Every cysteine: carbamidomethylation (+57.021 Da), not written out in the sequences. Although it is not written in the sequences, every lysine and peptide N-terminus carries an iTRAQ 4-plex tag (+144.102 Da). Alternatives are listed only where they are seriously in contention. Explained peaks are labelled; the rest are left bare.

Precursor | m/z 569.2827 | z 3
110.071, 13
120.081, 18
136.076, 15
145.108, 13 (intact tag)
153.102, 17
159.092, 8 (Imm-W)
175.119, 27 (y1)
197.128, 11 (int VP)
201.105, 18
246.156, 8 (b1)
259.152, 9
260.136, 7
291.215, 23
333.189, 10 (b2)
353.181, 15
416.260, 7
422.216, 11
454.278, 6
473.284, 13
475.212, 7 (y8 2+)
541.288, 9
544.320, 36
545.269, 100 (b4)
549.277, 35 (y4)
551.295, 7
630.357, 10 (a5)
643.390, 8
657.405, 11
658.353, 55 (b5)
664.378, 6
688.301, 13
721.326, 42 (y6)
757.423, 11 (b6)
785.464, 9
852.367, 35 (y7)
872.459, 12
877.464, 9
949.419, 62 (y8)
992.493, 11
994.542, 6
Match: TSPDLVPMGDWTSR - high
Molecular formula: C71[13C]3H116N19[15N]O24S
Monoisotopic mass: 1704.8263 Da
Precursor mass error: -0.0 ppm
Explained intensity: 58%
Bonds covered: 9 of 13
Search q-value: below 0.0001
Protein match: AP-2 complex subunit alpha-2 (Ap2a2, P17427)
Residues: 178-191

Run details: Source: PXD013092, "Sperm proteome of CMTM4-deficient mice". Sample: Mus musculus. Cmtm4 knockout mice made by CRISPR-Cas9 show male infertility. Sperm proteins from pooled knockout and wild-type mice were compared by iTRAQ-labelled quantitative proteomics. Sample details: material: sperm; itraq mix: Cmtm4 knockout and wild type. Digest: trypsin. The mass spectrometer was Q Exactive.